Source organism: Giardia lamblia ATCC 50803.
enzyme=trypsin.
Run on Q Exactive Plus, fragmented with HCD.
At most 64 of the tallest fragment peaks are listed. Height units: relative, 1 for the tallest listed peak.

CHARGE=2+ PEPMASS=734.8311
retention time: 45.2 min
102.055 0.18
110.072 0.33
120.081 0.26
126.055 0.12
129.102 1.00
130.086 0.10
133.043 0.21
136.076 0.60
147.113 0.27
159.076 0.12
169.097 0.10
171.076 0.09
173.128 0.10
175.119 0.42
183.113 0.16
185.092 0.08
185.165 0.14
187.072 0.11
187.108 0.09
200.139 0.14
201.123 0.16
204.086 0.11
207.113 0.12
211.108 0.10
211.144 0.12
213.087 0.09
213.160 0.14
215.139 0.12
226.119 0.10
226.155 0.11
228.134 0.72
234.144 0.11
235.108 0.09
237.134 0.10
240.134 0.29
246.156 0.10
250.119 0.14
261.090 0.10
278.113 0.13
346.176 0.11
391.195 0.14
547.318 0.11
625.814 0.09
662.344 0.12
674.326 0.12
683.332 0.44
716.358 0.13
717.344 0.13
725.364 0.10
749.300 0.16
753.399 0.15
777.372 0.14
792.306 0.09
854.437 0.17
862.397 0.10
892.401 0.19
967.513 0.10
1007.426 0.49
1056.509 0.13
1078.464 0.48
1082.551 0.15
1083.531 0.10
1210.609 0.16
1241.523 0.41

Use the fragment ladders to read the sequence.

The precursor, m/z 734.8311 with charge state 2+, has neutral mass 1467.648 Da.

Starting from water plus a proton (19.018), the y series reads from the C-terminus:
y1 175.119: +156.101 = R
y2 246.156: +71.037 = A
y ion 547.318: +301.162 = a gap (residues unknown)
y ion 662.344: +115.026 = D
y ion 777.372: +115.028 = D
y ion 892.401: +115.029 = D
y ion 1007.426: +115.025 = D
y ion 1078.464: +71.038 = A
y ion 1241.523: +163.059 = Y
From: last y ion; to: whole peptide (MH+); difference: 227.13 = possibly A + R, or L/I + N, or Q + V (order not shown)

b ladder (N-terminus first), start = proton (1.007):
b2 228.134: +227.127 = possibly A + R, or L/I + N, or Q + V (order not shown)
b3 391.195: +163.061 = Y

Combined: [227.127 Da]YADDDD[301.162 Da]AR. These steps give only the mass of each gap.

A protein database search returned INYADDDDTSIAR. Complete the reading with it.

Gap 227.127 -> IN (227.127)
Gap 301.162 -> TSI (301.164)
Its calculated mass is 1467.648 Da, and the precursor gives 1467.648.

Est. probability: 99%
Identified fragments:
175.119  y1
246.156  y2
547.318  y5
662.344  y6
777.372  y7
892.401  y8
1007.426  y9
1078.464  y10
1241.523  y11
228.134  b2
391.195  b3
211.108  b2-NH3
200.139  a2
136.076  imm(Y)